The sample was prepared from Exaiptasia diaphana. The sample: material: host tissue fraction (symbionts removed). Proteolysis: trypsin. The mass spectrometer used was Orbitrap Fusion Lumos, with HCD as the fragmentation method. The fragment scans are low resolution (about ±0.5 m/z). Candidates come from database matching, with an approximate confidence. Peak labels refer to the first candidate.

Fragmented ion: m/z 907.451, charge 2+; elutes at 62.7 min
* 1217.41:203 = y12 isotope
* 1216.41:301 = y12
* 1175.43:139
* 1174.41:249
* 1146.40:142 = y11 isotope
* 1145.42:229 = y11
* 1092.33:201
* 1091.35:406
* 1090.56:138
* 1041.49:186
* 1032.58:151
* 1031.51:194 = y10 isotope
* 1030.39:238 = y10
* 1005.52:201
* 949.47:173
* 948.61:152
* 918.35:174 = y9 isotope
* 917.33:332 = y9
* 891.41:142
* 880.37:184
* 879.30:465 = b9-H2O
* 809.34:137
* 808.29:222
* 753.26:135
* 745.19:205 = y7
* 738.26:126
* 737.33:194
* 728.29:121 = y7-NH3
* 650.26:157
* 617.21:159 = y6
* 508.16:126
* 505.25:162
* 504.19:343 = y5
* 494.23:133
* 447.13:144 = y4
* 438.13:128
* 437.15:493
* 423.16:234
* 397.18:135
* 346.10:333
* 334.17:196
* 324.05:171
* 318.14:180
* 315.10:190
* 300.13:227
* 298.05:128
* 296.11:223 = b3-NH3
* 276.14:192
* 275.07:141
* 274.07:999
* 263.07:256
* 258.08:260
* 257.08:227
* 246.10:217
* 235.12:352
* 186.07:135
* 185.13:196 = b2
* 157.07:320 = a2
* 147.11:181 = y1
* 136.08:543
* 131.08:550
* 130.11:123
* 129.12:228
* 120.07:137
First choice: ALQGEVADLGDQLGE[+57.0215]GGK 0.45
Neutral mass: 1812.887 Da